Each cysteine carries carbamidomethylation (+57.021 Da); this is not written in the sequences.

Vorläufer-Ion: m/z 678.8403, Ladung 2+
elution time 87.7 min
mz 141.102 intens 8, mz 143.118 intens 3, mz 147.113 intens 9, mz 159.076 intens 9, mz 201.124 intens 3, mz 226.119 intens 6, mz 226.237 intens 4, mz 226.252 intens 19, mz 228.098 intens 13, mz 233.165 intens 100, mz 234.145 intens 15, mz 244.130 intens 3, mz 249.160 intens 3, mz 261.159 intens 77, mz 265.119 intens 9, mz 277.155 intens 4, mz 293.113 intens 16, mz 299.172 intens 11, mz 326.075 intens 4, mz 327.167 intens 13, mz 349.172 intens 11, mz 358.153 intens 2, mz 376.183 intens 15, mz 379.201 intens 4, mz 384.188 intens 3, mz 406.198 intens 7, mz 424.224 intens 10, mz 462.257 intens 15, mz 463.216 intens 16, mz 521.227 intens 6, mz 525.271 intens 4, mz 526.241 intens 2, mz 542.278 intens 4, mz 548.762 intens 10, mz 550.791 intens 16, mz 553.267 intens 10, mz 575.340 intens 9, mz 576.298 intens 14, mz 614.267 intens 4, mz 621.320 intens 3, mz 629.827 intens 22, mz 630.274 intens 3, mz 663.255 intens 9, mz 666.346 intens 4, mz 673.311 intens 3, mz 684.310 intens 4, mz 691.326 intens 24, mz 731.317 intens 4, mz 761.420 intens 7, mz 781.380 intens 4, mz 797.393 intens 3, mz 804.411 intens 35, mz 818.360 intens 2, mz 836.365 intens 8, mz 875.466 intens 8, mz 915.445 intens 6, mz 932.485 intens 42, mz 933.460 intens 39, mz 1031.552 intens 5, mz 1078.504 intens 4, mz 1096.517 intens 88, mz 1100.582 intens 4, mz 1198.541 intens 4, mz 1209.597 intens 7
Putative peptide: FLYELDLSNN[Deamidated]K 90% / FLYELDLSN[Deamidated]NK 10%
Theoretical neutral mass: 1355.6609 Da; Intensity explained: 63%; Cleavages seen: 9 of 10; Measured neutral mass: 1355.666 Da
Ions assigned (best match): 147.11 y1+, 201.12 internal LS, 233.17 a2+, 244.13 y2-H2O+, 249.16 internal LY-CO, 261.16 b2+, 265.12 internal YE-CO, 277.16 internal LY, 293.11 internal YE, 376.18 y3+, 406.20 internal LYE, 424.22 b3+, 463.22 y4+, 521.23 internal YELD, 525.27 a4+, 548.76 y9++, 553.27 b4+, 576.30 y5+, 666.35 b5+, 673.31 y6-H2O+, 691.33 y6+, 781.38 b6+, 804.41 y7+, 915.45 y8-H2O+, 933.46 y8+, 1078.50 b9-NH3+, 1096.52 y9+, 1209.60 y10+

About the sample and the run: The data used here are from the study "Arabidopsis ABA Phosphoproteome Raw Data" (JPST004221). The biological source of the sample is Arabidopsis thaliana. The sample: strain: Col-0; genotype: wild type; material: shoot; treatment: abscisic acid (ABA); dose: 50 µM; time: 90 min; extract: phosphopeptide enrichment (HAMMOC). The enzyme used for digestion was trypsin. The spectra come from Q Exactive, and fragmentation was by HCD.